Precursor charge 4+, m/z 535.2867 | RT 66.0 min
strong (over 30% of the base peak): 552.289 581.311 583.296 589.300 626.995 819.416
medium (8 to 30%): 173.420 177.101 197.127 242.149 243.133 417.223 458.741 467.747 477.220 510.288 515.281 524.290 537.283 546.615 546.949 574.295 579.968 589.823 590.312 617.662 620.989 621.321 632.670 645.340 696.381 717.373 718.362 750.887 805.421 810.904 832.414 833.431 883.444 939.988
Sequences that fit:
  GFQHLLHTLNQPNHQLQL, probability 99%
Modified residues: none | Explained intensity: 66% | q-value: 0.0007 | Species: Bos taurus | Measured neutral mass: 2137.118 Da | Termini: one end was not made by the enzyme
Peak assignments: 583.296 -> b(5), 696.381 -> b(6), 417.223 -> b(7)²⁺, 467.747 -> b(8)²⁺, 524.290 -> b(9)²⁺, 581.311 -> b(10)²⁺, 645.340 -> b(11)²⁺, 750.887 -> b(13)²⁺, 819.416 -> b(14)²⁺, 546.615 -> b(14)³⁺, 883.444 -> b(15)²⁺, 589.300 -> b(15)³⁺, 939.988 -> b(16)²⁺, 626.995 -> b(16)³⁺, 242.149 -> y(2)-H2O, 243.133 -> y(2)-NH3, 458.741 -> b(8)-H2O²⁺, 515.281 -> b(9)-H2O²⁺, 810.904 -> b(14)-NH3²⁺, 177.101 -> a(2), 477.220 -> internal-QPNH, 718.362 -> internal-PNHQLQ, 546.949 -> b(14)³⁺+i

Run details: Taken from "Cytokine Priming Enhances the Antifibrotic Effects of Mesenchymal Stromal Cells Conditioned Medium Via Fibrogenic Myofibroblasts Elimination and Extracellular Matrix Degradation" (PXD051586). Sample from Homo sapiens. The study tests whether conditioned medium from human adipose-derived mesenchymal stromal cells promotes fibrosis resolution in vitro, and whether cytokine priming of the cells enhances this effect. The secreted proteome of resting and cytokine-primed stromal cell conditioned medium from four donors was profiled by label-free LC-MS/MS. Digestion of the proteins employed trypsin. Run on Orbitrap Fusion.